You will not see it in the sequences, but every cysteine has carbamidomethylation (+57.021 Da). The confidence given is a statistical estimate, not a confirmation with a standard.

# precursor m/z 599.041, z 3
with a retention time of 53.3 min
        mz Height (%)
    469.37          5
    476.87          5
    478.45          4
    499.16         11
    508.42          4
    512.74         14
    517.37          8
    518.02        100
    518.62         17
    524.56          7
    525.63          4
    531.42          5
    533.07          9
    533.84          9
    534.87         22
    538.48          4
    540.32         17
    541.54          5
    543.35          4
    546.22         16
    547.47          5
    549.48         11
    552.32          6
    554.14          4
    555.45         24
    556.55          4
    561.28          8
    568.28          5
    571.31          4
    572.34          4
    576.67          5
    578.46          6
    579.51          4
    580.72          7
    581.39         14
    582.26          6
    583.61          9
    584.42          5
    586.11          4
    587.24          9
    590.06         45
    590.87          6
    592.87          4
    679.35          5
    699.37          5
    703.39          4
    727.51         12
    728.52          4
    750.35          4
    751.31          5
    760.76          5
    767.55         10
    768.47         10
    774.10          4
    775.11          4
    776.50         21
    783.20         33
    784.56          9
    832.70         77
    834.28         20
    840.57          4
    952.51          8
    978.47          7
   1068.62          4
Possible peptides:
* KVVESKNVALPKGTIVL | firm, 99%
Molecular formula: C82H147N21O23 | Bonds covered: 8 of 16 | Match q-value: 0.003 | Stretches of unproven order: V3-S5, K6-A9, K12-I15
Fragment annotation:
  727.51 y_7+
  840.57 y_8+
  784.56 y_15++
  834.28 y_16++
  543.35 b_5+
  1068.62 b_10+
  534.87 b_10++
  583.61 b_11++
  783.20 b_15++
  832.70 b_16++
  555.45 b_16+++
  767.55 b_7-H2O+
  728.52 y_7+ 13C

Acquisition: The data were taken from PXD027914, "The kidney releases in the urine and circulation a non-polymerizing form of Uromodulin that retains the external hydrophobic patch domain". Sample origin: Homo sapiens. The sample: method: Orbitrap Fusion Lumos, chymotrypsin digest, CID. Protease used: chymotrypsin. Fragmentation used: CID. Fragment masses are of low resolution, good to about 0.5 m/z.